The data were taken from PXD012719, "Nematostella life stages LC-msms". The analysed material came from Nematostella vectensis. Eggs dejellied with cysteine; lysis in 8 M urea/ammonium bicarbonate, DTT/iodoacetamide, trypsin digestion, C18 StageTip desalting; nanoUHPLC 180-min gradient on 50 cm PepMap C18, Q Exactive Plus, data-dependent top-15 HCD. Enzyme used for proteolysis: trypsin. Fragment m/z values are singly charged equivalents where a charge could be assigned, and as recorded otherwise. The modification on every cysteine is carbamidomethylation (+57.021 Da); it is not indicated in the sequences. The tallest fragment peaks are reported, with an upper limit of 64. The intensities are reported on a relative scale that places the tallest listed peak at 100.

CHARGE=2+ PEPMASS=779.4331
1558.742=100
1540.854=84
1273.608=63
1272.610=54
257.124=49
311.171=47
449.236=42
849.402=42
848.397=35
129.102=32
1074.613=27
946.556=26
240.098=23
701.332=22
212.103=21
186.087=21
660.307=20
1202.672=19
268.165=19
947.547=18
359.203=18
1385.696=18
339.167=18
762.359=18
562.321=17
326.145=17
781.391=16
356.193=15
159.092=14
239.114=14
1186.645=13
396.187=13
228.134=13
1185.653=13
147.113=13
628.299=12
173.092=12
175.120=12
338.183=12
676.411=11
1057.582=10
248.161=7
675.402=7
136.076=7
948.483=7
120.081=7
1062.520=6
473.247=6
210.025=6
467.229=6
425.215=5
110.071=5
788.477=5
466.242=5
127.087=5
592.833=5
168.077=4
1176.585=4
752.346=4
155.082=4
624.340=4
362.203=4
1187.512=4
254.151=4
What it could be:
1) QGAVQQGTLLLSNTK	0.99
Modifications: none
Calculated mass: 1556.8522 Da
Mass error: -0.4 ppm
Intensity explained: 34%
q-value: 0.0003
Protein: FACT complex subunit (NEMVEDRAFT_v1g247576, A7SV15)
Location: 654-668
Taxon: Nematostella vectensis
Measured neutral mass: 1556.852 Da
Residues the ladder does not order: Q1-G2, G7-L9
Peaks accounted for: 257.124 (b3), 449.236 (y4), 129.102 (y1-H2O), 1074.613 (y10), 946.556 (y9), 240.098 (b3-NH3), 186.087 (b2), 1202.672 (y11), 339.167 (b4-NH3), 562.321 (y5), 356.193 (b4), 239.114 (b3-H2O), 228.134 (int(GAV)), 1185.653 (y11-NH3), 147.113 (y1), 338.183 (b4-H2O), 1057.582 (y10-NH3), 248.161 (y2), 675.402 (y6), 467.229 (b5-NH3), 466.242 (b5-H2O), 592.833 (y11-H2O 2+), 168.077 (b2-H2O), 362.203 (y3)